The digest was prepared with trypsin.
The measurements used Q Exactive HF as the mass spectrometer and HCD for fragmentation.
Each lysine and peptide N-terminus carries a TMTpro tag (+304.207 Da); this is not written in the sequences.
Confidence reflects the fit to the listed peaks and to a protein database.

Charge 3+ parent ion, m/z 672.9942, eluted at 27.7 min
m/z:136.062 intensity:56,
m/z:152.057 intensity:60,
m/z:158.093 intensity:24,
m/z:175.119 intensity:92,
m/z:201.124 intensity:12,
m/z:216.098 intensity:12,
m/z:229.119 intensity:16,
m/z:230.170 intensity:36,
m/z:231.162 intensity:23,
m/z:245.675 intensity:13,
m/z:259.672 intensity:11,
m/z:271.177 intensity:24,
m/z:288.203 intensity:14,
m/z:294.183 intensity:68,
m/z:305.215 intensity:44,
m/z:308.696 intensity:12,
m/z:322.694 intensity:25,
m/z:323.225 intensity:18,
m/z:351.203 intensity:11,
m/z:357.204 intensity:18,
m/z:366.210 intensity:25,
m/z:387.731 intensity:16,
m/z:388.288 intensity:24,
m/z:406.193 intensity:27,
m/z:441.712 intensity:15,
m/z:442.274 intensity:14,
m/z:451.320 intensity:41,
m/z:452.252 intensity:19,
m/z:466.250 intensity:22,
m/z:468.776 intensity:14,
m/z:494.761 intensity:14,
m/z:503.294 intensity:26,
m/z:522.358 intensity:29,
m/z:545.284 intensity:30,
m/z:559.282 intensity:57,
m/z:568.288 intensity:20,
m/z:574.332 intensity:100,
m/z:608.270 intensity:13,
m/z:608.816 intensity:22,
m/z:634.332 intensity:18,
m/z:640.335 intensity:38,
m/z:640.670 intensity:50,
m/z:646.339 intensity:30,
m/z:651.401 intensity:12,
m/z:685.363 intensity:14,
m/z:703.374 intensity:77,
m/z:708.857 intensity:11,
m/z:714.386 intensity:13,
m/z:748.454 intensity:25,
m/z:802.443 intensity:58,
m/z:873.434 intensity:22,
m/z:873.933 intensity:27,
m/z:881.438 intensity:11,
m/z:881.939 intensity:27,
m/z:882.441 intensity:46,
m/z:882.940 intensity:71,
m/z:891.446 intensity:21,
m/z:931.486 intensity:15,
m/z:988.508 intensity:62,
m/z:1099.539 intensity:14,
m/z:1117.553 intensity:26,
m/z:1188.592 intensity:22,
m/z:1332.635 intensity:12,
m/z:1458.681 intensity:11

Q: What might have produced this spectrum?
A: RGS[Phospho]GSAEGEVEASQLR [99%]

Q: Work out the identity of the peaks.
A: 158.093 y1-NH3+, 175.119 y1+, 201.124 EV-CO internal, 216.098 SQ internal, 229.119 EV internal, 231.162 b1++, 259.672 b2++, 271.177 y2-NH3+, 288.203 y2+, 294.183 b3-H3PO4++, 305.215 intact tag, 322.694 b4-H3PO4++, 366.210 b5-H3PO4++, 406.193 b5-H2O++, 441.712 b6-H2O++, 466.250 y8++, 494.761 y9++, 503.294 y4+, 559.282 y10++, 574.332 y5+, 608.270 b9++, 608.816 b10-H3PO4++, 640.335 p-H3PO4+++, 640.670 p-H3PO4+++ isotope, 685.363 y6-H2O+, 703.374 y6+, 708.857 b12-H3PO4++, 802.443 y7+, 931.486 y8+, 988.508 y9+, 1099.539 y10-H2O+, 1117.553 y10+, 1188.592 y11+, 1332.635 y13+, 1458.681 y15-H3PO4+